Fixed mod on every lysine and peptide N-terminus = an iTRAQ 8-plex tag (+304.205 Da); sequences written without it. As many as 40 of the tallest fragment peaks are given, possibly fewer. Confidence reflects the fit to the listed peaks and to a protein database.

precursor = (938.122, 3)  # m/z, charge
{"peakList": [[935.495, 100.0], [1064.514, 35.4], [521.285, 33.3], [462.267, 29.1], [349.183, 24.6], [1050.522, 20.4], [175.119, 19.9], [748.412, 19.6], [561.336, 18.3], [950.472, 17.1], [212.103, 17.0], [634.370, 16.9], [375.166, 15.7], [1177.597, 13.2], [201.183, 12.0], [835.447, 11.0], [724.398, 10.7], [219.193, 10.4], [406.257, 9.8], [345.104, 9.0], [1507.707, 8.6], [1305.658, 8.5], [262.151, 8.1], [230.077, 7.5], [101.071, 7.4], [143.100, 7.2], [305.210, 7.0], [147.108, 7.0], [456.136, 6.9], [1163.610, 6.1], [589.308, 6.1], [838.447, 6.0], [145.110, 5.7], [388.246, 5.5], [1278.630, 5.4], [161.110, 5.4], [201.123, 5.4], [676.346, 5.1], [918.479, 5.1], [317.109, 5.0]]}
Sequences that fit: {"TDLNSDNLQGGDDLDPNYVLSSR": "confident, 99%"}
Modified residues: only the fixed ones
Calculated monoisotopic mass: 2811.3466 Da
Bond coverage: 20 of 22
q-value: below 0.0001
Residues whose order the peaks leave open: G10-D12
Peak annotations: 101.071 immonium Q | 175.119 y1+ | 201.123 int. LS | 212.103 int. PN | 230.077 int. DN | 262.151 y2+ | 305.210 cleaved tag | 317.109 int. NSD | 345.104 int. GGDD | 349.183 y3+ | 375.166 int. PNY | 406.257 b1+ | 462.267 y4+ | 521.285 b2+ | 561.336 y5+ | 634.370 b3+ | 724.398 y6+ | 748.412 b4+ | 835.447 b5+ | 838.447 y7+ | 935.495 y8+ | 950.472 b6+ | 1050.522 y9+ | 1064.514 b7+ | 1163.610 y10+ | 1177.597 b8+ | 1278.630 y11+ | 1305.658 b9+ | 1507.707 y14+

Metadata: Sample species: Acanthochromis polyacanthus. Sample details: material: whole brain; time: juvenile, 5 weeks old; extract: protein, tryptic peptides, SCX fractionated; mixed channels: control and elevated CO2 (short-term, long-term, inter-generational) for sensitive and tolerant parental phenotypes. Cleavage enzyme: trypsin. What were the spectra measured on? Q Exactive HF.